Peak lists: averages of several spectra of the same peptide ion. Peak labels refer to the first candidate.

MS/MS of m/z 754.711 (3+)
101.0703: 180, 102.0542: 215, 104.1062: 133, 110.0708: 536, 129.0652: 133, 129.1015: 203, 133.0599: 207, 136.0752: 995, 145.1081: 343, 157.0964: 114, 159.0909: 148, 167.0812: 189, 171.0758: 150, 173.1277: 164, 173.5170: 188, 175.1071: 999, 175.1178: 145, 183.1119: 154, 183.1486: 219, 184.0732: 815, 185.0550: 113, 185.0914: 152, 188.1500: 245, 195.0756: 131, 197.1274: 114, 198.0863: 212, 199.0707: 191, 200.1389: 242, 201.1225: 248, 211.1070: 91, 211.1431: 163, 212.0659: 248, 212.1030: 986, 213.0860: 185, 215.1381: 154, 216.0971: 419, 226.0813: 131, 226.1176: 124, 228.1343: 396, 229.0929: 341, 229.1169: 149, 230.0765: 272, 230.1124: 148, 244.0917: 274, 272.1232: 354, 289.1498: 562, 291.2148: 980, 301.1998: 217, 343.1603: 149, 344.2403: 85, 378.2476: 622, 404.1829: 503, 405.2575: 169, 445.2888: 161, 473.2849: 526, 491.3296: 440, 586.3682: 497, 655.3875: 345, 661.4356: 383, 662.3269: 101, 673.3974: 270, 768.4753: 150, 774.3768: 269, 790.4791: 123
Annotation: y1 at 291.2148 | y2 at 378.2476 | b3 at 473.2849 | b4 at 586.3682 | y3 at 491.3296 | y5 at 661.4356 | b5-H3PO4 at 655.3875 | cleaved tag at 145.1081 | Imm-E at 102.0542 | Imm-Q at 101.0703 | a3 at 445.2888 | b6-H3PO4 at 768.4753 | y6 at 790.4791
Suggested sequence: (+144.10)-SQLLS(+79.97)IQDM(+15.99)SEEGLLSK(+144.10)
Confidence in the match: 65%
Not ruled out: (+144.10)-SQLLSIQDM(+15.99)S(+79.97)EEGLLSK(+144.10) (30%)

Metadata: The origin of the sample is Plasmodium falciparum. For these spectra the fragmentation method was HCD.